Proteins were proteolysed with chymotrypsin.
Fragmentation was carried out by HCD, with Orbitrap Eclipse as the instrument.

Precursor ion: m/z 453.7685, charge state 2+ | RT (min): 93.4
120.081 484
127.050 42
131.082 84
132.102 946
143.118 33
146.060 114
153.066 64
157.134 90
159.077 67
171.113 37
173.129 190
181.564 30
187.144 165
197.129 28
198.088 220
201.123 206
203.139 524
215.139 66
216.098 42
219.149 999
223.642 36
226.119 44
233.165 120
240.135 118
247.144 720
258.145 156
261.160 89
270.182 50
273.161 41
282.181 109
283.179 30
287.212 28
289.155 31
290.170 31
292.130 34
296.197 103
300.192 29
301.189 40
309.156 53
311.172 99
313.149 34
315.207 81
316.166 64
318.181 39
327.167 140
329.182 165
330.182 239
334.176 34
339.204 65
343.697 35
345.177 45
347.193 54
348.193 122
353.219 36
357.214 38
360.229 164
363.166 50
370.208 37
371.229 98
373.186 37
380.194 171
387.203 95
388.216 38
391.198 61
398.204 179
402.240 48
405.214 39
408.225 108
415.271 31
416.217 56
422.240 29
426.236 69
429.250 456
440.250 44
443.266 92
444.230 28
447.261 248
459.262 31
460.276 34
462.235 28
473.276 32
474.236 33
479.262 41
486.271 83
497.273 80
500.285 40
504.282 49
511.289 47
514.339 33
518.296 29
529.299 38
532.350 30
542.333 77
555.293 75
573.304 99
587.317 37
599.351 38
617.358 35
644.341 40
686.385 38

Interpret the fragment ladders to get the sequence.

The precursor's neutral mass is 905.522 Da, given m/z 453.7685 and charge 2+.

y series from the C-terminal end, starting value H2O + H+ (19.018):
y1 132.102: +113.084 = L/I
y2 203.139: +71.037 = A
y3 290.170: +87.031 = S
y4 347.193: +57.023 = G
y5 460.276: +113.083 = L/I
The gap from the last y ion to the whole peptide (MH+) is 446.25, which corresponds to a stretch of undetermined residues

b series, read from the N-terminus, starting from a proton (1.007):
b2 247.144: +246.137 = maybe F + V; order not shown
b3 360.229: +113.085 = L/I
b4 447.261: +87.032 = S

Together the steps give [246.137 Da]LSLGSAL, with each open stretch written as its mass. L is written for L/I.

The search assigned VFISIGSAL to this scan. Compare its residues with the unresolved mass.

Gap 246.137 -> VF (246.137)
The peptide's calculated mass is 905.522 Da.

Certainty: 0.99
Peak assignments:
immonium F 120.081
int SA-28 131.082
y1 132.102
int IG-28 143.118
int SA 159.077
int IG 171.113
int IS-28 173.129
int GSA-18 198.088
int IS 201.123
y2 203.139
int GSA 216.098
a2 219.149
int FI-28 233.165
int SIG-18 240.135
b2 247.144
int SIG 258.145
int FI 261.160
y3 290.170
y4-18 329.182
int FIS-18 330.182
int SIGS 345.177
y4 347.193
int FIS 348.193
b3 360.229
int ISIG 371.229
b4-18 429.250
b4 447.261
y5 460.276
y6-18 529.299
b5-18 542.333
b6-18 599.351
b7-18 686.385